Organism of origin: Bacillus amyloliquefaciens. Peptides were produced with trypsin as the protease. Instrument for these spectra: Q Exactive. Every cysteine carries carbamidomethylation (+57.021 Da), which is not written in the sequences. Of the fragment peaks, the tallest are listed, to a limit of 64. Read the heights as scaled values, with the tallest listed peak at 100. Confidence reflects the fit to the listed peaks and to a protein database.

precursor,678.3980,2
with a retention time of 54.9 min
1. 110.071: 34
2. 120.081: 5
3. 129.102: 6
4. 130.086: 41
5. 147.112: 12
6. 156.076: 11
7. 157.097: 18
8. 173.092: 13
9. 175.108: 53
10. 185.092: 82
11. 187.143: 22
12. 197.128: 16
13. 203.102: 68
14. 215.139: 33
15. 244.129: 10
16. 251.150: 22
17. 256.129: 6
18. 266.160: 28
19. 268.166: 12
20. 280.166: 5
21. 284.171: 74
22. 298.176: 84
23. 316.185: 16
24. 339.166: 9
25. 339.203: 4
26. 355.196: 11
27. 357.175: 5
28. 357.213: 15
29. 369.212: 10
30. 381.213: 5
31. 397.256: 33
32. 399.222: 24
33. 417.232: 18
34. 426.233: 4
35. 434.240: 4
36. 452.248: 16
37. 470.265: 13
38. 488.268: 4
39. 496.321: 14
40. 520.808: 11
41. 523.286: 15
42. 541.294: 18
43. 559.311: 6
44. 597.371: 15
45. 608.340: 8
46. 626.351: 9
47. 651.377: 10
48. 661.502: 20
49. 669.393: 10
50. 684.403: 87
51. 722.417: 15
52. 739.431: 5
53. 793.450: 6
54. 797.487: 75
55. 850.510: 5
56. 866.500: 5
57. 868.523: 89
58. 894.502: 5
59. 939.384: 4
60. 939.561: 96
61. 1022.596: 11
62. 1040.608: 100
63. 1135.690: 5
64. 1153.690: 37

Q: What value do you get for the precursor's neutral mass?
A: Take the m/z, subtract 1.00728, multiply what remains by 2, and you get 1354.781 Da.

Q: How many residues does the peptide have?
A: Peptide length = 13 residues.

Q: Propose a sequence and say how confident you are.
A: TTLTAAISTVLHK - very strong, 99%

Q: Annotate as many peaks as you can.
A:
| m/z | ion |
|---|---|
| 110.071 | immonium H |
| 129.102 | y1-H2O |
| 130.086 | y1-NH3 |
| 147.112 | y1 |
| 173.092 | internal-TA |
| 175.108 | a2 |
| 185.092 | b2-H2O |
| 187.143 | internal-TL-CO |
| 197.128 | internal-TL-H2O |
| 203.102 | b2 |
| 215.139 | internal-TL |
| 244.129 | internal-TAA |
| 251.150 | internal-LH |
| 266.160 | y2-H2O |
| 284.171 | y2 |
| 298.176 | b3-H2O |
| 316.185 | b3 |
| 357.213 | internal-LTAA |
| 397.256 | y3 |
| 399.222 | b4-H2O |
| 417.232 | b4 |
| 470.265 | b5-H2O |
| 488.268 | b5 |
| 496.321 | y4 |
| 520.808 | y10++ |
| 541.294 | b6-H2O |
| 559.311 | b6 |
| 597.371 | y5 |
| 669.393 | p-H2O++ |
| 684.403 | y6 |
| 797.487 | y7 |
| 850.510 | y8-H2O |
| 868.523 | y8 |
| 939.561 | y9 |
| 1022.596 | y10-H2O |
| 1040.608 | y10 |
| 1135.690 | y11-H2O |
| 1153.690 | y11 |

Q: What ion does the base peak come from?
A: m/z 1040.608 is assigned as y10, that is, the last 10 residues (TAAISTVLHK), charge 1+.

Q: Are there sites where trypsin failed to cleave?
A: The peptide contains none.

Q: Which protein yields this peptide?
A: Elongation factor Tu (tuf, A0A1Y0X6W7), residues 26 to 38; number of other genes with the same peptide: 1.

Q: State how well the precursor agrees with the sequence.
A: The expected m/z is 678.3983, making the error -0.4 ppm.